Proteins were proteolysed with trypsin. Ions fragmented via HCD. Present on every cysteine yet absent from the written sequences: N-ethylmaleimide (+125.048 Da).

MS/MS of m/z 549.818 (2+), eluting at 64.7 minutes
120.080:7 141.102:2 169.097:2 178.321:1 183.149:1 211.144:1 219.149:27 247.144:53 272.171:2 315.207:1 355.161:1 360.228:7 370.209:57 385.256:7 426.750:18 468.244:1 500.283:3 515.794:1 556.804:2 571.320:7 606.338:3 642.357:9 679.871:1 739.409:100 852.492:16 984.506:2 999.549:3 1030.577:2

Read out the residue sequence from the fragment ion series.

With a charge of 2+, the precursor at m/z 549.818 amounts to 1097.621 Da as a neutral molecule.

Starting from water plus a proton (19.018), the y series reads from the C-terminus:
y2 272.171: +253.153 = possibly P + R (order not shown)
y3 385.256: +113.085 = L/I
y4 500.283: +115.027 = D
y5 571.320: +71.037 = A
y6 642.357: +71.037 = A
y7 739.409: +97.052 = P
y8 852.492: +113.083 = L/I
Subtract the last y ion from the whole peptide (MH+): 246.14 = possibly F + V (order not shown)

b ladder (N-terminus first), start = proton (1.007):
b2 247.144: +246.137 = possibly F + V (order not shown)
b3 360.228: +113.084 = L/I

These singly charged ions give only part of the sequence: <gap 246.137>LPAADL<gap 253.153>. Mass does not tell L from I, so L stands for either.

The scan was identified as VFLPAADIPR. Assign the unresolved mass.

246.137: VF, 246.137 by calculation
253.153: PR, 253.154 by calculation
Whole peptide: calculated 1097.623 Da, measured 1097.621.

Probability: 0.99
Peak annotations: y2 +PR at 272.171, y3 +I at 385.256, y4 +D at 500.283, y5 +A at 571.320, y6 +A at 642.357, y7 +P at 739.409, y7 2+ at 370.209, y8 +L at 852.492, y8 2+ at 426.750, b2 +VF at 247.144, b3 +L at 360.228, a2 at 219.149, internal PA-CO at 141.102, internal PA at 169.097, internal LP-CO at 183.149, internal LP at 211.144, internal PAAD at 355.161, internal PAADI at 468.244, F immonium at 120.080